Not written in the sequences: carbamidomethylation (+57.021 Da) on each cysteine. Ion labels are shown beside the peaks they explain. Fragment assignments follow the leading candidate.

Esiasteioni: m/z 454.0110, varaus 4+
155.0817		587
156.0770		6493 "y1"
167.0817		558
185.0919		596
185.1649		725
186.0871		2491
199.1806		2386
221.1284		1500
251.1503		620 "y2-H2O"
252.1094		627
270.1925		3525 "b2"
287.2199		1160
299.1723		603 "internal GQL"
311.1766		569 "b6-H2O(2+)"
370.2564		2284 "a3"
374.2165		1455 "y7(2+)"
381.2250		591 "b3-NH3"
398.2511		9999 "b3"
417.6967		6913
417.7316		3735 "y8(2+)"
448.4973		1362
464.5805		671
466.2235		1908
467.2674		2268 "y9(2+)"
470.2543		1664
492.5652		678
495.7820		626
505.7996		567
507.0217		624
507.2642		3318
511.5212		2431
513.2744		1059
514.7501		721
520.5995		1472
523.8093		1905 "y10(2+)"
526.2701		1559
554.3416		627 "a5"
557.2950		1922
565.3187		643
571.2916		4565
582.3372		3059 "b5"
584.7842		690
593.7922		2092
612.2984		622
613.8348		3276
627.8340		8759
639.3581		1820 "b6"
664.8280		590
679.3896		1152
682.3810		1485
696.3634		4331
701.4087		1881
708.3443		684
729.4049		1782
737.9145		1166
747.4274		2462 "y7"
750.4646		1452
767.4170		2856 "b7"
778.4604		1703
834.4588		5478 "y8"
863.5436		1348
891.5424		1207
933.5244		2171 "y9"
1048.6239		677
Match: RLQPSGQLVSPRPAGLH
Est. probability: 99%
Also possible: none found
Calculated monoisotopic mass: 1812.0118 Da
Source protein: Matrix metalloproteinase-25 (Mmp25, Q3U435)
Residues: 395-411
Organism: Mus musculus
Neutral mass: 1812.015 Da

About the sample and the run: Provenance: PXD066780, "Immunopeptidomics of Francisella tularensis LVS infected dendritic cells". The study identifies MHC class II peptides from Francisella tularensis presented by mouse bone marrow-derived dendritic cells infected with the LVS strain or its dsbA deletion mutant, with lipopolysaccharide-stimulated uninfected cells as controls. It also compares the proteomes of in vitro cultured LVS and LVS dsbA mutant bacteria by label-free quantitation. The peptides went into the measurement without being digested by a protease. Spectrometer: Q Exactive.